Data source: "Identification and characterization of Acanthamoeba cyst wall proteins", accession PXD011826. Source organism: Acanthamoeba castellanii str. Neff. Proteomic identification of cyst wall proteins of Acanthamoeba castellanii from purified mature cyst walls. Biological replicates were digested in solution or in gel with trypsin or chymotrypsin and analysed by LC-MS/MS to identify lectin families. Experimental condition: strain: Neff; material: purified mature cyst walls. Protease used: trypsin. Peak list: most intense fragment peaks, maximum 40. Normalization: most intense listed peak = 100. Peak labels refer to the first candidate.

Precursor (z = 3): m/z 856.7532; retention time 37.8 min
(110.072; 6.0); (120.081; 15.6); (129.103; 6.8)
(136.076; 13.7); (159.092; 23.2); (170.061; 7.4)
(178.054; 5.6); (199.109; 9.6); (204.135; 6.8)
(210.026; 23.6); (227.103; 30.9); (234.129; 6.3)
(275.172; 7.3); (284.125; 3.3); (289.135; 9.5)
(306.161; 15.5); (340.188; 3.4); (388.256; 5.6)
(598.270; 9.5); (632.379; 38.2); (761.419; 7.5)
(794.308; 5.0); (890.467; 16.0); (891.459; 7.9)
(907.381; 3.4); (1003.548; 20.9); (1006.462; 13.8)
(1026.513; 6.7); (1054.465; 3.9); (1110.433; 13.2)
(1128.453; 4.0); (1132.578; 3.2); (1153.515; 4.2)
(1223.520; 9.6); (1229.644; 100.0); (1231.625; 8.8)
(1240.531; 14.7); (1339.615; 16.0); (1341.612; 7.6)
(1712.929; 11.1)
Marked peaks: 204.135 y2 +GK, 275.172 y3 +A, 388.256 y4 +L, 632.379 y6 +PF, 761.419 y7 +E, 890.467 y8 +E, 1003.548 y9 +I, 1132.578 y10 +E, 1229.644 y11 +P, 1240.531 b9, 1339.615 b10 +V, 129.103 y1-H2O, 1110.433 b8-NH3, 1223.520 b9-NH3, 306.161 a2, 199.109 int PE-CO, 227.103 int PE, 340.188 int PEI, 598.270 int PEIEE, 110.072 imm(H), 120.081 imm(F), 136.076 imm(Y), 159.092 imm(W)
Ranking:
* WFDTNYHYLVPEIEEPFLAGK | 99%
Modified residues: none
Molecular formula: C124H170N26O34
Matched intensity: 75%
Bond coverage: 10 of 20
Observed mass: 2567.238 Da
Order not fixed by the main ion series: W1-L9, P16-F17, G20-K21